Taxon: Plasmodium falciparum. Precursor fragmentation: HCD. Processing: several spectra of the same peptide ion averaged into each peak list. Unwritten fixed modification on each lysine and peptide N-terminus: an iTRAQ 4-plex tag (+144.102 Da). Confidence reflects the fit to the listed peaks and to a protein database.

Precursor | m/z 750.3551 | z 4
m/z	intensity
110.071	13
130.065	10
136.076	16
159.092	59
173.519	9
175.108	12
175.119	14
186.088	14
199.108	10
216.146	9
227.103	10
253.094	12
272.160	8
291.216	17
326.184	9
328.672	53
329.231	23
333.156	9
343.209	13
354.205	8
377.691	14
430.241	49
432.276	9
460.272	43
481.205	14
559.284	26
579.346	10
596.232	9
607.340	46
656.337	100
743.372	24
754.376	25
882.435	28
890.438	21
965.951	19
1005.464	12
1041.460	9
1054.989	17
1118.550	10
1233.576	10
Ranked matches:
* ALMFM[Oxidation]QWGQFIDHDLDFSPESPAR, 99%
Mods: oxidation on M5; Formula: C133[13C]3H196N33[15N]O39S2; Explained intensity: 86%; Bond coverage: 17 of 23
Labelled peaks:
110.07,immonium H
159.09,immonium W
175.12,y1
186.09,internal-GQ
199.11,internal-PE-CO
216.15,b1
227.10,internal-PE
253.09,internal-DH
326.18,y3-NH3
328.67,y6^2
329.23,b2
333.16,internal-GQF
343.21,y3
430.24,y4
432.28,a3
460.27,b3
481.21,internal-IDHD
559.28,y5
579.35,a4
607.34,b4
656.34,y6
743.37,y7
754.38,b5
882.44,b6
890.44,y8
965.95,y17^2
1005.46,y9
1054.99,b16^2
1118.55,y10
1233.58,y11